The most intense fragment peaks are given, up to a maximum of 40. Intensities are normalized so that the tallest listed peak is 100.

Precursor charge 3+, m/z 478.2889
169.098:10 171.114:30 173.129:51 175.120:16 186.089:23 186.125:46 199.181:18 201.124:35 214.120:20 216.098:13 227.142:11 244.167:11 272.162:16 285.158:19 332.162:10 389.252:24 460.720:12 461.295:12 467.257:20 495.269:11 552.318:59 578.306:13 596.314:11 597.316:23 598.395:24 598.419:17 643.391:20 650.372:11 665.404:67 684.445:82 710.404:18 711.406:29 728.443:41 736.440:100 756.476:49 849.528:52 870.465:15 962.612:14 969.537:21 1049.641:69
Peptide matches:
1) VANVSLLALYK[+57.0215]GK [70%]
Explained peaks: y3+ at 389.252, y4+ at 552.318, y5+ at 665.404, y6+ at 736.440, y7+ at 849.528, y8+ at 962.612, y9+ at 1049.641, b2+ at 171.114, b3+ at 285.158, y2-H2O+ at 186.125

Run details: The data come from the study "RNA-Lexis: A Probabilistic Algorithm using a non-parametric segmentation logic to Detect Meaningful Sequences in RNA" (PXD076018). The sample analysed here came from Homo sapiens. The digestion used trypsin. MS used: Orbitrap Exploris 480. These are deconvoluted peaks, so an ion of higher charge, the precursor included, can appear at its 1+ m/z.